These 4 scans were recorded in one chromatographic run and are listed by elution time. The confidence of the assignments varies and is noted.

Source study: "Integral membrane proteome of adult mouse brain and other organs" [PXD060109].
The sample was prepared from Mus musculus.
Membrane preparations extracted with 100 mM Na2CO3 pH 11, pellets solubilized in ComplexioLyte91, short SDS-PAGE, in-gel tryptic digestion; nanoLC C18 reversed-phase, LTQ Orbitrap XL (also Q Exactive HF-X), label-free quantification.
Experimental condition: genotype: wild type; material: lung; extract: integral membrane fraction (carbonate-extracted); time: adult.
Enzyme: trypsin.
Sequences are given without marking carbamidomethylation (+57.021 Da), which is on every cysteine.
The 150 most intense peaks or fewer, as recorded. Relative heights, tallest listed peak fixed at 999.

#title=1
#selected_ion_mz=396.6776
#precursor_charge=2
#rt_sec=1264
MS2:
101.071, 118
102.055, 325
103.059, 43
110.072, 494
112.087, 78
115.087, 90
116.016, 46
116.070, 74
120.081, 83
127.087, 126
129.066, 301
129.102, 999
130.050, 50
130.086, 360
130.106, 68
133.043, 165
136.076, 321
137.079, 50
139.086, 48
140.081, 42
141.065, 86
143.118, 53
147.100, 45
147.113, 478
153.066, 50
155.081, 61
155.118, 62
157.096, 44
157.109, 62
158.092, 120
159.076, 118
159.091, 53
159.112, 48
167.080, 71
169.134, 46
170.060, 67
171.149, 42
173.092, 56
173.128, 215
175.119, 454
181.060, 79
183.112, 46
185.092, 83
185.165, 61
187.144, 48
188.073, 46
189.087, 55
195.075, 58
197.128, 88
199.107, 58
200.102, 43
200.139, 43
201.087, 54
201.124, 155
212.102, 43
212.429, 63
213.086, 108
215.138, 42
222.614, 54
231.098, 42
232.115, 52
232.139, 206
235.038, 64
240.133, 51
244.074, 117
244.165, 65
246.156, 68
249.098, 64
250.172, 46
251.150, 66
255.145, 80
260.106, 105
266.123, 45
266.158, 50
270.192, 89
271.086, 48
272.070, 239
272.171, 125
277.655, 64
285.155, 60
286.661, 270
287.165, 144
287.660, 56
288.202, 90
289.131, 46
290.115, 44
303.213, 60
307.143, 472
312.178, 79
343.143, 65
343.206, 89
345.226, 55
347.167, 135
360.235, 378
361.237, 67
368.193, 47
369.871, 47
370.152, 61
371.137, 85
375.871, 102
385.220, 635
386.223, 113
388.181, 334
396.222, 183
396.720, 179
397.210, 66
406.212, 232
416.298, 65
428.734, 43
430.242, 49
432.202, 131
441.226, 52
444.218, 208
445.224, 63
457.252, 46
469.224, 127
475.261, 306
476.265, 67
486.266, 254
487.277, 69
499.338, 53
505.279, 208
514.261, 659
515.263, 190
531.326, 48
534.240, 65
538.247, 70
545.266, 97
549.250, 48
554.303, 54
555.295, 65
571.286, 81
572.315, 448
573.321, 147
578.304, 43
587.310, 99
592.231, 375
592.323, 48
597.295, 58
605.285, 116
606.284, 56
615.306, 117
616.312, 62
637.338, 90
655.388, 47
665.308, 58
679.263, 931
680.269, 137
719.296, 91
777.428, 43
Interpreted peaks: no ion series assigned
ID: unknown

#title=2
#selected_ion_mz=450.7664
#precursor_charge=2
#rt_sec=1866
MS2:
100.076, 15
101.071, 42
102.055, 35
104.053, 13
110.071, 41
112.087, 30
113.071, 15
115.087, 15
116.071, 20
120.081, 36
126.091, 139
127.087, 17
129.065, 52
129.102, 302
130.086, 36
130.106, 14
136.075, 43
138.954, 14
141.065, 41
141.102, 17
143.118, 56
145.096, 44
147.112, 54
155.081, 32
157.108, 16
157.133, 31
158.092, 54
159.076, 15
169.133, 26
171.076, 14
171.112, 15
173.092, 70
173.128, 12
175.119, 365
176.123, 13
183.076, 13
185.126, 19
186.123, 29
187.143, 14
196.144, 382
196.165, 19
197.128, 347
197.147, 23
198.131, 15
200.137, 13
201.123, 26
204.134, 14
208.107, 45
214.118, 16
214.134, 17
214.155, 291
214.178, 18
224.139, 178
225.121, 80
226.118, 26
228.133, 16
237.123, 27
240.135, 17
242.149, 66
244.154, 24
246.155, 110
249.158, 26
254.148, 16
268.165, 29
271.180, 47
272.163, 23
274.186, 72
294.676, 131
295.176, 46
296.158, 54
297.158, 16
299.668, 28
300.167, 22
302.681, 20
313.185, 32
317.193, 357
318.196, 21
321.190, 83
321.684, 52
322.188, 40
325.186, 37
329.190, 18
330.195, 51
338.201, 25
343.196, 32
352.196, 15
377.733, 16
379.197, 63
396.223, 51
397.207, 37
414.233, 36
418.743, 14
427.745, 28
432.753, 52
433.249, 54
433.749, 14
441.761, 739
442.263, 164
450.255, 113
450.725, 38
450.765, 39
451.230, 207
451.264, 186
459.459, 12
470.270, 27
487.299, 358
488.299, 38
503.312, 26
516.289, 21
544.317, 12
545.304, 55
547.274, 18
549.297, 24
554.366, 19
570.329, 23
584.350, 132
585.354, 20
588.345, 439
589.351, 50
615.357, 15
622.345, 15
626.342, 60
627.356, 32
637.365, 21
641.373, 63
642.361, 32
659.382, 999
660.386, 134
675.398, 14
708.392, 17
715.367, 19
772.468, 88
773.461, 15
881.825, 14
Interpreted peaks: no ion series assigned
ID: no confident match

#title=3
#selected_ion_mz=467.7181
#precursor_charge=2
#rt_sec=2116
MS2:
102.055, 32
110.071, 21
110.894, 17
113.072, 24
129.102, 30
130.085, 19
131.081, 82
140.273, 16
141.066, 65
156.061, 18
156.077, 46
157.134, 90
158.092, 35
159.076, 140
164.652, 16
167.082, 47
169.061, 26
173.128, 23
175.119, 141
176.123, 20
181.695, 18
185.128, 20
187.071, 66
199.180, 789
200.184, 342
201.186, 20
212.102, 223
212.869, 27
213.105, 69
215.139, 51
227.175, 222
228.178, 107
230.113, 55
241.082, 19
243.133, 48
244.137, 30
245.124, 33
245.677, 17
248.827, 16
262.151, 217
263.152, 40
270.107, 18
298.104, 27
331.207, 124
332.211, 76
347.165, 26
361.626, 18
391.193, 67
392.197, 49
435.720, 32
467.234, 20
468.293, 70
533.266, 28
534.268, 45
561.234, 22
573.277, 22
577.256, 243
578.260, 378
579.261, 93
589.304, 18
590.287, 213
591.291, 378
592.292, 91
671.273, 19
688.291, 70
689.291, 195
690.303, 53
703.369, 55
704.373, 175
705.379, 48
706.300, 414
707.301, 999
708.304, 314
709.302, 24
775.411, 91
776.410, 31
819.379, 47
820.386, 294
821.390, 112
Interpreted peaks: no ion series assigned
ID: no confident match

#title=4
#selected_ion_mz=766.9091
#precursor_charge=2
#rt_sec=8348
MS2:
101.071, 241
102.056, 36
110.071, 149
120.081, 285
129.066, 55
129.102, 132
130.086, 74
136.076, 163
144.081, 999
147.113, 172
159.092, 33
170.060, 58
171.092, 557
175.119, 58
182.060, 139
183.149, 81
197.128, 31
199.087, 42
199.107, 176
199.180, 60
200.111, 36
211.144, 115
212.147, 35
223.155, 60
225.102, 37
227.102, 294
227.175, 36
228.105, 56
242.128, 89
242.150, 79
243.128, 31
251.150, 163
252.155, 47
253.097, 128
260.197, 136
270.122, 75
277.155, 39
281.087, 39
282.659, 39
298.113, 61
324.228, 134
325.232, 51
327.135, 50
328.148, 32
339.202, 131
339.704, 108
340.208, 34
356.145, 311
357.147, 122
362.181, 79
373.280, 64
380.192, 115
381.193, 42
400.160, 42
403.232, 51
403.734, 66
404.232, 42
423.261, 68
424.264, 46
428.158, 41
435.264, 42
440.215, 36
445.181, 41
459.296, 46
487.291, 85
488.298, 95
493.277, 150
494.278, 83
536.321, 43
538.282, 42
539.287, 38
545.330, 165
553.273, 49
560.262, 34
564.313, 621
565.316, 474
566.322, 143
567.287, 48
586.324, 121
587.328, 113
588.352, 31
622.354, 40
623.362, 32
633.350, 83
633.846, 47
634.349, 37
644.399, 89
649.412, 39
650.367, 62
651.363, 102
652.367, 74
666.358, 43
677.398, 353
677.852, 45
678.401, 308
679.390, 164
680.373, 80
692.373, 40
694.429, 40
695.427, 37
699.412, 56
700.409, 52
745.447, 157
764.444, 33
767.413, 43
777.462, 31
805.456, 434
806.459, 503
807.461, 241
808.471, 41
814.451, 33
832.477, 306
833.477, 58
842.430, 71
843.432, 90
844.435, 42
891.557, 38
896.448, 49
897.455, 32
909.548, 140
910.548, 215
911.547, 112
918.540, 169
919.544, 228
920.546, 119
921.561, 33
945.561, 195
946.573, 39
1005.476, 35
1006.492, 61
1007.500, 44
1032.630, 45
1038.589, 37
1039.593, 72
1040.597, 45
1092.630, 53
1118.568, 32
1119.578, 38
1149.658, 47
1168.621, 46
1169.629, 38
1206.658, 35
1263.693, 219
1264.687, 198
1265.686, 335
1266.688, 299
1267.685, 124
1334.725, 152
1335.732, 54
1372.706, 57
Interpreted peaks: no ion series assigned
ID: unidentified
A peptide near this m/z would explain some peaks: HLEIAIQLLPEEPLLYYLK/3 at m/z 765.77, with 147.113 [y1+] | 251.150 [b2+] | 260.197 [y2+] | 380.192 [b3+] | 423.261 [y3+] | 493.277 [b4+] | 564.313 [b5+] | 586.324 [y4+] | 677.398 [b6+] | 699.412 [y5+] | 805.456 [b7+] | 909.548 [y7+] | 918.540 [b8+] | 1038.589 [y8+] | 1264.687 [y10+]